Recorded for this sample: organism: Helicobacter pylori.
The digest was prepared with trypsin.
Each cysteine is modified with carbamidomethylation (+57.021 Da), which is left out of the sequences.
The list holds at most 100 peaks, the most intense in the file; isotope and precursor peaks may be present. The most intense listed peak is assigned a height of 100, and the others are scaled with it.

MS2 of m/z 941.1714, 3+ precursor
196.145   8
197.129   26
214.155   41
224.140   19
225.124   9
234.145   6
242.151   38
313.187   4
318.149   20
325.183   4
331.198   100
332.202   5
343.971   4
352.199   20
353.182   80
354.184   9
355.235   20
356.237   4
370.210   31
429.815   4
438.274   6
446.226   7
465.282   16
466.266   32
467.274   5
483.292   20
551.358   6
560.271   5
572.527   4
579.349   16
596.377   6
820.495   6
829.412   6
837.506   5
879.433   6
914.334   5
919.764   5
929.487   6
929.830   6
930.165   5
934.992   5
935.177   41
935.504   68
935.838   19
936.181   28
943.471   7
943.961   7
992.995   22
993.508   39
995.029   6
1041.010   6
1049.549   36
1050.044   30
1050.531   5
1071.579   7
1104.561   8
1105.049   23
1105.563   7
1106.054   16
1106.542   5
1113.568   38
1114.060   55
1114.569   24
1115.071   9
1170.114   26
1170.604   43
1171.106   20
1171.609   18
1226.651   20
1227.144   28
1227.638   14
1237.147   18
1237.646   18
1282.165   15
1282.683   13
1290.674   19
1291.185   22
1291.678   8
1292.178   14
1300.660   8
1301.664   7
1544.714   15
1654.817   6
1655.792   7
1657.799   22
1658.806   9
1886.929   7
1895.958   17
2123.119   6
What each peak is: y2 +SK (234.145), y3 +P (331.198), y4 +D (446.226), y5 +N (560.271), y9 (1071.579), y11 +ND (1300.660), y13 +ED (1544.714), y14 +L (1657.799), y14^2+ (829.412), y16^2+ +EV (943.471), y17^2+ +V (992.995), y18^2+ +L (1049.549), y19^2+ +Q (1113.568), y20^2+ +I (1170.114), y21^2+ +L (1226.651), y22^2+ +Q (1290.674), b2 +QL (242.151), b3 +Q (370.210), b4 +L (483.292), b5 +I (596.377), b7 +QL (837.506), y3-H2O (313.187), y18-NH3^2+ (1041.010), y19-H2O^2+ (1104.561), y19-NH3^2+ (1105.049), y22-NH3^2+ (1282.165), b2-H2O (224.140), b2-NH3 (225.124), b3-H2O (352.199), b3-NH3 (353.182), b4-H2O (465.282), b4-NH3 (466.266), b5-NH3 (579.349), b7-NH3 (820.495), b21-H2O^2+ (1237.147), a2 (214.155), parent-H2O^3+ (935.177), int. LQL (355.235), y3 iso1 (332.202), b3-NH3 iso1 (354.184), int. LQL iso1 (356.237), b4-NH3 iso1 (467.274), parent-H2O^3+ iso1 (935.504), parent-H2O^3+ iso2 (935.838), parent-H2O^3+ iso3 (936.181), y16^2+ iso1 (943.961), y17^2+ iso1 (993.508), y18^2+ iso1 (1050.044), y18^2+ iso2 (1050.531), y19-NH3^2+ iso1 (1105.563), y19-NH3^2+ iso2 (1106.054), y19-NH3^2+ iso3 (1106.542), y19^2+ iso1 (1114.060), y19^2+ iso2 (1114.569), y19^2+ iso3 (1115.071), y20^2+ iso1 (1170.604), y20^2+ iso2 (1171.106), y20^2+ iso3 (1171.609), y21^2+ iso1 (1227.144), y21^2+ iso2 (1227.638), b21-H2O^2+ iso1 (1237.646), y22-NH3^2+ iso1 (1282.683), y22^2+ iso1 (1291.185), y22^2+ iso2 (1291.678), y22^2+ iso3 (1292.178), y11 iso1 (1301.664), y14 iso1 (1658.806)
Leading candidate: QLQLIQLVEVLEDNDERLINDPSK
Confidence in the match: 0.99
Modifications: none | Molecular formula: C122H205N33O43 | Monoisotopic mass: 2820.4869 Da | Mass error: +1.9 ppm | Precursor neutral mass: 2820.492 Da | Order taken from the database: Q1-L2, E9-V10, E12-D13, N14-D15, E16-I19, S23-K24